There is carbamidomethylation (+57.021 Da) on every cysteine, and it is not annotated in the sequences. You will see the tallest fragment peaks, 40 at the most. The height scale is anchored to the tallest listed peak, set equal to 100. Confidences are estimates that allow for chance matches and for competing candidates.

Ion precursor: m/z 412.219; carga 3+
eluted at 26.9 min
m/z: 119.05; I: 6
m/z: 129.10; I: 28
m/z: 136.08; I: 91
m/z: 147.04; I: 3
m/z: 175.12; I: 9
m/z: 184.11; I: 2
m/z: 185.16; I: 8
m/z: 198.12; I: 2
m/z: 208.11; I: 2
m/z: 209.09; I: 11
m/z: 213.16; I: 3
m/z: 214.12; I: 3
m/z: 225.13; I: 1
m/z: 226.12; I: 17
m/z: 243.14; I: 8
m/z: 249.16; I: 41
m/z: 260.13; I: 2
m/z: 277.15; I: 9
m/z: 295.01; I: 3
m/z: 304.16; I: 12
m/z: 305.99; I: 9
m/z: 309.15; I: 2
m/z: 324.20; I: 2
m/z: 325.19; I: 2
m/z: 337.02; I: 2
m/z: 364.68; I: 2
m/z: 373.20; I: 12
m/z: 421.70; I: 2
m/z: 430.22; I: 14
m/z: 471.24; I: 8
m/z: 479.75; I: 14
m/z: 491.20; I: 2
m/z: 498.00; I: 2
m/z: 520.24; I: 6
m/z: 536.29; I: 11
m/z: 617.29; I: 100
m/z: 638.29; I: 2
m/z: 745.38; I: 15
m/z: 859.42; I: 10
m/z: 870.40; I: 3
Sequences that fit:
- YLVNKPSEER - 99%
PTMs: none; Elemental formula: C54H87N15O18; Theoretical neutral mass: 1233.6354 Da; Share of listed intensity explained: 79%; Cleavages seen: 8 of 9; Measured neutral mass: 1233.635 Da; Stretches of unproven order: S7-E8
Annotation: y1 = 175.12 | y2 = 304.16 | y4 = 520.24 | y5 = 617.29 | y5 2+ = 309.15 | y6 = 745.38 | y6 2+ = 373.20 | y7 = 859.42 | y7 2+ = 430.22 | y8 2+ = 479.75 | y9 2+ = 536.29 | b2 = 277.15 | y6-NH3 2+ = 364.68 | y7-NH3 2+ = 421.70 | y8-NH3 2+ = 471.24 | a2 = 249.16 | internal-LV-CO = 185.16 | internal-LV = 213.16 | internal-VN = 214.12 | internal-NK = 243.14 | Imm-Y = 136.08

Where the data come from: Taxonomy: Homo sapiens. For these spectra the fragmentation method was HCD.